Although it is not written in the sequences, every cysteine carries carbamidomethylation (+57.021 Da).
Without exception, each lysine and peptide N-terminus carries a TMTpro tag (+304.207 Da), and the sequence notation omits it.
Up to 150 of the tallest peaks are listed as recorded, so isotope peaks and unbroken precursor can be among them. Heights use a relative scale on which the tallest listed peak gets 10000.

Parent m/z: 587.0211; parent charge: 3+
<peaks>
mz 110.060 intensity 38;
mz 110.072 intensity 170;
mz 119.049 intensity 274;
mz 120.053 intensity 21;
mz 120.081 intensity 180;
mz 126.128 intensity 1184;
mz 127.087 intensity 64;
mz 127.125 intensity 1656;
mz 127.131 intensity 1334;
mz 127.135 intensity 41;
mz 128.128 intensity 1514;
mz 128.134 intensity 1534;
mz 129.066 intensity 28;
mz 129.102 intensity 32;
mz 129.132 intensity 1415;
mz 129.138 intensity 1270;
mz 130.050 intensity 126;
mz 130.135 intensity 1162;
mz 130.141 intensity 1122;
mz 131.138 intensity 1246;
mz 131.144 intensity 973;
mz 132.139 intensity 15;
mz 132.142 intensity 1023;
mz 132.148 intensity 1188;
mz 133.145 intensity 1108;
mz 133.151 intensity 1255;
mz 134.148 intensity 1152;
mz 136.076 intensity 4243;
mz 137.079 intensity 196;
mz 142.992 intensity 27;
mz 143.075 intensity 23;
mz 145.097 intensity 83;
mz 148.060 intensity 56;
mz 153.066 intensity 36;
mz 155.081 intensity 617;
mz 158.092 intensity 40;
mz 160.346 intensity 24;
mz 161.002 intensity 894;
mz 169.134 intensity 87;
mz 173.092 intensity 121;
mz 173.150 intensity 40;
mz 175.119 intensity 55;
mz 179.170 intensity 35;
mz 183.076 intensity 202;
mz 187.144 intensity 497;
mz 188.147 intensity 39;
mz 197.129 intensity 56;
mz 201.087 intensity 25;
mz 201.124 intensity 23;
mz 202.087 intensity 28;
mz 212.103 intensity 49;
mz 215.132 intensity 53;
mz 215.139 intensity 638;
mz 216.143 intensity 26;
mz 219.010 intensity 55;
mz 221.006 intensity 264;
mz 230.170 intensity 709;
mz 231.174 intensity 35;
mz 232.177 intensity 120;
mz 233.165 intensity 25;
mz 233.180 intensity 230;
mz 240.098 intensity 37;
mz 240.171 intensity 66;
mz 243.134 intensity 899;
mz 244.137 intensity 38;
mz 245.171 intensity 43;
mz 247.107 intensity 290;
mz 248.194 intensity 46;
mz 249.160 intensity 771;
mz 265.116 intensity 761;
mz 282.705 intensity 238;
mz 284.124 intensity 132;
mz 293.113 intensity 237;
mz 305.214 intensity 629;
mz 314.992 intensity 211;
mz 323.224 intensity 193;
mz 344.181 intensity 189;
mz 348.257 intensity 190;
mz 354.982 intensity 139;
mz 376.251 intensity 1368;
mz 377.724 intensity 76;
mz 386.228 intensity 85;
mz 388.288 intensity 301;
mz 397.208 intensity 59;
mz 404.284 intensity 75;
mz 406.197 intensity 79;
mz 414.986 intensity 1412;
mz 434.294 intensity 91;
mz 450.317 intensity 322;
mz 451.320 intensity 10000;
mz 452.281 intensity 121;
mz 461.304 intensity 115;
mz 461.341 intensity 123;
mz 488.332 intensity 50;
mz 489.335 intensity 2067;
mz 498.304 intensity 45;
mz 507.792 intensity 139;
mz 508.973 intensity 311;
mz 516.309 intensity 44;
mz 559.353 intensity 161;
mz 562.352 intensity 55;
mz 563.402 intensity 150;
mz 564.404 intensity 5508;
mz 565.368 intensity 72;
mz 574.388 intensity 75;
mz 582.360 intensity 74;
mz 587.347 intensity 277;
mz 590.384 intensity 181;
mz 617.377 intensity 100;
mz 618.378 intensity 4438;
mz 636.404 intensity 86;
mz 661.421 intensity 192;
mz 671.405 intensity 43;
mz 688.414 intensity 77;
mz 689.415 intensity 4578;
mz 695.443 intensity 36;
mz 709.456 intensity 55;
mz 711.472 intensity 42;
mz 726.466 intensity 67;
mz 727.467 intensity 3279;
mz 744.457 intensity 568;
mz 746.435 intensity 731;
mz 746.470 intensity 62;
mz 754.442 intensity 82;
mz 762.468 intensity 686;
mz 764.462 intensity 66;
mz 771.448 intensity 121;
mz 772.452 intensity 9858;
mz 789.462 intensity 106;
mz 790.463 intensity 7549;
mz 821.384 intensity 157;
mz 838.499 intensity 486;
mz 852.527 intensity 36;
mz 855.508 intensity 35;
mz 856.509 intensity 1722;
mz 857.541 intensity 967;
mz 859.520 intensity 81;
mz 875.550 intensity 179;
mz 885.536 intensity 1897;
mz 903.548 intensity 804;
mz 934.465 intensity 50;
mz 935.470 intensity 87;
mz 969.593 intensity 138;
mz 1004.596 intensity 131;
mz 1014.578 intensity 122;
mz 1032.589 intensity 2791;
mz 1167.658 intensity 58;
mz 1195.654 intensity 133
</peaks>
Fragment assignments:
y1: 451.32
b5-18: 772.45
b5: 790.46
y2: 564.40
b4: 689.42
b3: 618.38
immonium Y: 136.08
y3: 727.47
b7: 1032.59
b2: 489.34
b6-18: 885.54
y4: 856.51
reporter: 127.13
reporter: 128.13
reporter: 128.13
reporter: 129.13
b1: 376.25
reporter: 127.13
reporter: 129.14
reporter: 133.15
reporter: 131.14
reporter: 132.15
reporter: 126.13
reporter: 130.14
reporter: 134.15
reporter: 130.14
reporter: 133.15
reporter: 132.14
reporter: 131.14
int LE: 243.13
b6: 903.55
a5: 762.47
int TI: 215.14
whole tag: 305.21
int AT-18: 155.08
int TI-28: 187.14
y4-18: 838.50
y2^2+: 282.71
int EY: 293.11
int EA-18: 183.08
immonium Y iso1: 137.08
a4: 661.42
a1: 348.26
int TIE: 344.18
a3: 590.38
a6: 875.55
y5: 969.59
b8: 1195.65
a7: 1004.60
a2: 461.34
b7-18: 1014.58
int AT: 173.09
y1-17: 434.29
int AT-28: 145.10
int IEY: 406.20
a8: 1167.66
int TI-18: 197.13
y3-18: 709.46
b4-18: 671.41
reporter: 127.14
int TI-28 iso1: 188.15
int LE iso1: 244.14
int TI iso1: 216.14
int EA: 201.09
reporter: 132.14
Candidate sequences:
  ALEATIEYIK, almost certain, 99%
Chemical formula: C69[13C]14H137N13[15N]4O23
Precursor mass error: -0.5 ppm
Share of listed intensity explained: 86%
Precursor neutral mass: 1758.041 Da

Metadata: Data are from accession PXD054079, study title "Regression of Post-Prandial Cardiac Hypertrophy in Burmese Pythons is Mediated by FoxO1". The sample material stems from Python bivittatus. Peptides were generated by digestion with trypsin. Spectrometer: Q Exactive HF-X. Fragment m/z values are singly charged equivalents where a charge could be assigned, and as recorded otherwise.